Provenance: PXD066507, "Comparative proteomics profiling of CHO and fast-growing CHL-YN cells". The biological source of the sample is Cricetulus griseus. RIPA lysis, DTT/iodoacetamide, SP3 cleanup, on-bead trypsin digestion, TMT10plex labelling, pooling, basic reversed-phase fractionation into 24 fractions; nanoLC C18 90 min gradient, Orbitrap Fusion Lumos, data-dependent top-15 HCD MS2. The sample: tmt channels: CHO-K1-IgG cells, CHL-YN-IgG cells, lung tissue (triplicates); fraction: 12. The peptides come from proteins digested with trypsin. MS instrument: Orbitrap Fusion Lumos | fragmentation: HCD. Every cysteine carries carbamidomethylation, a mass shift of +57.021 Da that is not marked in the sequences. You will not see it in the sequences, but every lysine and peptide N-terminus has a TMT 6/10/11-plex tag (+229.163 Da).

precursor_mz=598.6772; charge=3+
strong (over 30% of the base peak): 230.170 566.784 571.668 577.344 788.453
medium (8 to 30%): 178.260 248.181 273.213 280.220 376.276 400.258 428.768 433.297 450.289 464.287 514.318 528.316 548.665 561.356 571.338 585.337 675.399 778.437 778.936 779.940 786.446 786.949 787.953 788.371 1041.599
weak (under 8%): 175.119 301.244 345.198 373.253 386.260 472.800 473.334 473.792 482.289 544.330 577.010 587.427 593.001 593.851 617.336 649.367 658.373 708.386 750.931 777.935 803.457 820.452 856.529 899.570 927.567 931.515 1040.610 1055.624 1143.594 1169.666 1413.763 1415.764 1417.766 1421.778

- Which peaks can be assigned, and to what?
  {"376.276": "y1", "433.297": "y2", "561.356": "y3", "675.399": "y4", "803.457": "y5", "931.515": "y7", "587.427": "b1", "617.336": "b7^2+", "544.330": "y3-NH3", "658.373": "y4-NH3", "1143.594": "y9-CH4SO", "856.529": "b4-CH4SO", "927.567": "b5-CH4SO", "1055.624": "b6-CH4SO", "1169.666": "b7-CH4SO", "577.344": "precursor-CH4SO^3+", "593.001": "precursor-NH3^3+", "230.170": "cleaved tag"}

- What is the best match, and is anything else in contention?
  KM[Oxidation]EGAQNQGK [99%]

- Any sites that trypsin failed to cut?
  The missed-cleavage count is 1, with no cut after K1.

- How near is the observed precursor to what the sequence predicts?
  The m/z calculates to 598.6764, so the error is +1.3 ppm.

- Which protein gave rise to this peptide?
  Ribosome-binding protein 1 (I79_001876, G3GVX1), residues 486 to 495; number of other genes with the same peptide: 3.

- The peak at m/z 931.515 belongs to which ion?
  The identity of the m/z 931.515 peak is y7: the last 7 residues (GAQNQGK), charge 1+.